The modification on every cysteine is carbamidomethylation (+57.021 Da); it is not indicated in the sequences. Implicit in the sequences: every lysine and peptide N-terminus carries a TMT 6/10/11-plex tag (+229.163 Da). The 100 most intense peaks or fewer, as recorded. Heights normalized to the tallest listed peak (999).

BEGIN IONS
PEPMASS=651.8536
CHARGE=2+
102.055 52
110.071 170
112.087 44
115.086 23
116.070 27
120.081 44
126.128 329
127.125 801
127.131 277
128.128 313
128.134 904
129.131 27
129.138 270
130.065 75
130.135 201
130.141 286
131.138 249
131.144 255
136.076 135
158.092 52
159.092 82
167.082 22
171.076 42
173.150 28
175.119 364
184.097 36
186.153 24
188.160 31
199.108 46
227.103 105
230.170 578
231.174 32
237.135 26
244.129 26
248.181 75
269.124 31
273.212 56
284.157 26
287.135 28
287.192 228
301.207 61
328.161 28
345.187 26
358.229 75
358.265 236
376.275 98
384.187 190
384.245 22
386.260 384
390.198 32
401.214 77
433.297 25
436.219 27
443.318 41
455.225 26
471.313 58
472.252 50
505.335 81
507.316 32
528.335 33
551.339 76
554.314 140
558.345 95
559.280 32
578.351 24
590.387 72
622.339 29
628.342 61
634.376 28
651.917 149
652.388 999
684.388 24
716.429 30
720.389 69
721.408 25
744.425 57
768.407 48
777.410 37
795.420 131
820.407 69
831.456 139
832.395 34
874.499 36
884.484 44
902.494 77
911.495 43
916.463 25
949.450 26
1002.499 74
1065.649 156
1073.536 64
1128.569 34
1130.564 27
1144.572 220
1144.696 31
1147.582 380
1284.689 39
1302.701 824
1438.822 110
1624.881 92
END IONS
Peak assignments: 175.119 y1 +R, 401.214 y3 +PE, 472.252 y4 +A, 559.280 y5 +S, 832.395 y7 +SW, 1002.499 y9 +GL, 301.207 b1 +A, 358.229 b2 +G, 471.313 b3 +L, 558.345 b4 +S, 744.425 b5 +W, 831.456 b6 +S, 902.494 b7 +A, 158.092 y1-NH3, 287.135 y2-NH3, 384.187 y3-NH3, 455.225 y4-NH3, 884.484 b7-H2O, 273.212 a1, 443.318 a3, 716.429 a5, 874.499 a7, 1302.701 precursor, 102.055 E immonium, 112.087 R-NH3 immonium, 159.092 W immonium, 230.170 tag ion, 126.128 tag reporter, 127.125 tag reporter, 127.131 tag reporter, 128.128 tag reporter, 128.134 tag reporter, 129.131 tag reporter, 129.138 tag reporter, 130.135 tag reporter, 130.141 tag reporter, 131.138 tag reporter, 131.144 tag reporter, 231.174 tag ion isotope
Best candidate: AGLSWSAPER
Chance of being right: 99%
Other possibilities: none in contention
Formula: C55[13C]4H92N15[15N]O17
Matched intensity: 57%
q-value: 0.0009
Protein: Bcl-2-related ovarian killer protein (BOK, Q9UMX3)
Residues the ladder does not order: P8-E9

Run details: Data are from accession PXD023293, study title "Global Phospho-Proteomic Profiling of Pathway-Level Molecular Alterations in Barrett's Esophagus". Biological source: Homo sapiens. Recorded for this sample: material: esophageal biopsy; multiplexed: Barrett's esophagus, paired adjacent normal and non-Barrett's control biopsies. Cleavage enzyme: trypsin. MS used: Q Exactive HF-X. Fragment peaks have been charge-reduced to 1+ wherever their charge could be determined.